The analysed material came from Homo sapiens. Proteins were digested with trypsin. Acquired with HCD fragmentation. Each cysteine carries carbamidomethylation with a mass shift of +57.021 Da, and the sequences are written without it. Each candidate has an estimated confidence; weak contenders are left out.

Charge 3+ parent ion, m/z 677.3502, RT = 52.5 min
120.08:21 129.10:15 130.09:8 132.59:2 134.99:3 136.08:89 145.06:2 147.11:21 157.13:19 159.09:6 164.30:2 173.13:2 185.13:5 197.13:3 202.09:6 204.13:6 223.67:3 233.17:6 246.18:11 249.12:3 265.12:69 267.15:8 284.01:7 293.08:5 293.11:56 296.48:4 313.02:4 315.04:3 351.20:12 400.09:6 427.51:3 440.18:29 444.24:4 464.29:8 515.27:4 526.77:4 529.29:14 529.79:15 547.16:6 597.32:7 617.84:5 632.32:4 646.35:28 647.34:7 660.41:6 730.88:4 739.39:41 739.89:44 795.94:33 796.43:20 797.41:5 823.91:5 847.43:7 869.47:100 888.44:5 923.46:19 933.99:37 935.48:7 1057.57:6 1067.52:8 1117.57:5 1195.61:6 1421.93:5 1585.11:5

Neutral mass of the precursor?
In daltons, 2029.029, from (m/z − 1.00728) × 3.

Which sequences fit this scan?
YEFLWGPRALAETSYVK - secure, 99%

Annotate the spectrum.
immonium F	120.08
y1-H2O	129.10
y1-NH3	130.09
immonium Y	136.08
y1	147.11
internal-AL-CO	157.13
immonium W	159.09
internal-AL	185.13
y2	246.18
a2	265.12
b2	293.11
b3	440.18
y5	597.32
y11^2	617.84
y12^2	646.35
y13-NH3^2	730.88
y13^2	739.39
y13^2 M+1	739.89
y14^2	795.94
y15^2	869.47
y16^2	933.99

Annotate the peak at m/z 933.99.
Peak m/z 933.99 -> y16^2: the last 16 residues (EFLWGPRALAETSYVK), charge 2+.

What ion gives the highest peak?
The m/z 869.47 peak is y15^2, meaning the last 15 residues (FLWGPRALAETSYVK), charge 2+.